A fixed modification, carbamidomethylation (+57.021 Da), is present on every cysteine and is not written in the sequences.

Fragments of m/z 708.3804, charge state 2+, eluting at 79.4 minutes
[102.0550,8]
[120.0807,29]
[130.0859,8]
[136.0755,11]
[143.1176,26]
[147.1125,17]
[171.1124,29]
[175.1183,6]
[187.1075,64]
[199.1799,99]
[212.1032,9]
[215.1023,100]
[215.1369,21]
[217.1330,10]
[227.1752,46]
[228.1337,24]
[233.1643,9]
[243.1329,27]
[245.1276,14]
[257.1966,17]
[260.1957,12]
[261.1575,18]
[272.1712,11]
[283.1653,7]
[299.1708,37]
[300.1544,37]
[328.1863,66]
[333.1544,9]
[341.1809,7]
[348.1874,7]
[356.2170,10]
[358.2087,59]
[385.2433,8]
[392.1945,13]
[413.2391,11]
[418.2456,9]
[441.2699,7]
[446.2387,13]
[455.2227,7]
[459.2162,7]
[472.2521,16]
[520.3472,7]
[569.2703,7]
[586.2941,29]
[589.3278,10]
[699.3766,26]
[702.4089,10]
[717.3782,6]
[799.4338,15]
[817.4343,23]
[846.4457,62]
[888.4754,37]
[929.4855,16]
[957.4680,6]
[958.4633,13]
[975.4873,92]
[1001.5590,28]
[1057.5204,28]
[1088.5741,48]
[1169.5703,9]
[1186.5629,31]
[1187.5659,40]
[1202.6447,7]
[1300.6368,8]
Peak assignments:
y1: 147.11
y2: 261.16
y3: 358.21
y4: 472.25
y5: 586.29
y6: 699.38
y7: 846.45
y8: 975.49
y9: 1088.57
b2: 215.10
b3: 328.19
b4: 441.27
b6: 717.38
y1-NH3: 130.09
y3-NH3: 341.18
y4-NH3: 455.22
y5-NH3: 569.27
y8-NH3: 958.46
a2: 187.11
internal II-CO: 199.18
internal NP: 212.10
internal IE-CO: 215.14
internal II: 227.18
internal LN: 228.13
internal IE: 243.13
internal IIE: 356.22
immonium E: 102.06
immonium F: 120.08
Match: DVIIEFLNNPNK
Confidence in the match: confident, 99%
Mods: none
Molecular formula: C64H102N16O20
Calculated mass: 1414.7456 Da
Error: +0.4 ppm
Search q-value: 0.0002
Protein match: Male fertility factor kl5 (kl-5, Q5LJN5)
Protein positions: 44-55
Protein's organism: Drosophila melanogaster
Precursor neutral mass: 1414.746 Da
Order not shown by the fragments: D1-V2
Probable co-eluting peptide: AVEILADIIQNSK, 2+, precursor 707.40. Ions: b2 171.11, b3 300.15, y3 348.19, b4 413.24, y5 589.33, y6 702.41, y8 888.48, y9 1001.56

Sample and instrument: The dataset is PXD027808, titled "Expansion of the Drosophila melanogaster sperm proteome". This sample is of Drosophila melanogaster origin. Recorded for this sample: strain: w1118; material: sperm from seminal vesicles; time: 7 days old; medium: cornmeal medium. The peptides come from proteins digested with trypsin. Data acquired on Q Exactive.